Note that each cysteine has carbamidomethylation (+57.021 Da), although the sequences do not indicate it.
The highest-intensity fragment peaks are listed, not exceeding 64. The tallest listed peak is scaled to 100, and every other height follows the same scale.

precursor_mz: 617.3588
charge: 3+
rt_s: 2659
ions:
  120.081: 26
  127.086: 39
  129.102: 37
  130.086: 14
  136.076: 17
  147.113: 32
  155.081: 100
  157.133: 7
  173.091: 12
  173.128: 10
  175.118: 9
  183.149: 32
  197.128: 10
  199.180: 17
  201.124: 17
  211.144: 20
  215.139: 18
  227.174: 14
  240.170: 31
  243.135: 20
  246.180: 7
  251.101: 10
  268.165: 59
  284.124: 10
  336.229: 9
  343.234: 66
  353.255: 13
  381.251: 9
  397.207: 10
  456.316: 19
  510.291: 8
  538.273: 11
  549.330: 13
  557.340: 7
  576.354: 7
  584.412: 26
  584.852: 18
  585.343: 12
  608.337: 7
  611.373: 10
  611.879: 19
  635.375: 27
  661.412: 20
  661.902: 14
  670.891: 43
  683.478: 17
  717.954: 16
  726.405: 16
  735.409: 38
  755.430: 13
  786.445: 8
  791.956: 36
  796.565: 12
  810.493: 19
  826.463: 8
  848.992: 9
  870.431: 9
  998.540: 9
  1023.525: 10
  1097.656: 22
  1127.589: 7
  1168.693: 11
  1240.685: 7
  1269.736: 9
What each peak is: y1 (147.113); y2 (246.180); y3 (343.234); y4 (456.316); y5 (584.412); y6 (683.478); y7 (796.565); y10 (1097.656); y10^2 (549.330); y11 (1168.693); y11^2 (584.852); y12 (1269.736); y12^2 (635.375); y13^2 (670.891); y14^2 (735.409); y15^2 (791.956); b2 (155.081); b3 (268.165); b4 (381.251); b5 (510.291); y1-H2O (129.102); y1-NH3 (130.086); y14-H2O^2 (726.405); a2 (127.086); a3 (240.170); a4 (353.255); internal AT (173.091); internal PI-CO (183.149); internal PV (197.128); internal IL-CO (199.180); internal PI (211.144); internal LE-CO (215.139); internal IL (227.174); internal LE (243.135)
Interpretation: GPILEATAGDELVKLPVK
Match probability: 99%
Mass error: -0.8 ppm; Share of listed intensity explained: 71%; Measured neutral mass: 1849.055 Da; Order not shown by the fragments: G1-P2, G9-E11

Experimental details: Sample conditions: run type: standard. Fragmentation used: HCD. The sample consists of synthetic peptides.